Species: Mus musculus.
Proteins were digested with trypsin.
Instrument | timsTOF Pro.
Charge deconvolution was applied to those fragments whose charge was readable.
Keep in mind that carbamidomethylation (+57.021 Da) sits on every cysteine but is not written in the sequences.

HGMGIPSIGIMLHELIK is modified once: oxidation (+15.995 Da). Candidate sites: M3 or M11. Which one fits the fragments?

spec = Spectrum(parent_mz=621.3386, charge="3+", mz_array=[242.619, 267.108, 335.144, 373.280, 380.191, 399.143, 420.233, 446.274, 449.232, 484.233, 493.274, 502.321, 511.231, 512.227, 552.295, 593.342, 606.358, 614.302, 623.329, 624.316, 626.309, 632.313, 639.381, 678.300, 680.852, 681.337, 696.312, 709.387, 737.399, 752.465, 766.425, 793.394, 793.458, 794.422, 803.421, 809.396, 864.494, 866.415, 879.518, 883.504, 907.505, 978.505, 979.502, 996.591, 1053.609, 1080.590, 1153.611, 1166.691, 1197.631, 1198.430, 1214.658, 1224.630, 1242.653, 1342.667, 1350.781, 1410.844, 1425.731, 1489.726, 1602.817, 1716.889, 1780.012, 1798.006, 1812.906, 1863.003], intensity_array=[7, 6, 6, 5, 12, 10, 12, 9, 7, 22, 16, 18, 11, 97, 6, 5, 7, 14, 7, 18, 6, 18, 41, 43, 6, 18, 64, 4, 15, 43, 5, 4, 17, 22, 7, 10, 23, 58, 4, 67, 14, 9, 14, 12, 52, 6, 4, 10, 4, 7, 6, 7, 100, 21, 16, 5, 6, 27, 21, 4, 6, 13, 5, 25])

Modification at M3 explains b5 at 512.227, b7 at 696.312 and y7 at 883.504; modification at M11 does not. The site is M3, and the peptide is written HGM[Oxidation]GIPSIGIMLHELIK.

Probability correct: 0.99
Annotation: b5 at 512.227, y7 at 883.504, b7 at 696.312, b9 at 866.415, y9 at 1053.609, y6 at 752.465, b7-H2O at 678.300, y5 at 639.381, b14 at 1489.726, a5 at 484.233, b13-H2O at 1342.667, b15 at 1602.817, y4 at 502.321, b7-CH4SO at 632.313, y12 at 1350.781, int LHEL at 493.274, b10 at 979.502, y8 at 996.591, int LHE at 380.191, int MLHE at 511.231, b8 at 809.396, b4 at 399.143, y10 at 1166.691, b13^2+ at 680.852, b4-CH4SO at 335.144, b14-CH4SO at 1425.731, int HE at 267.108, y3 at 373.280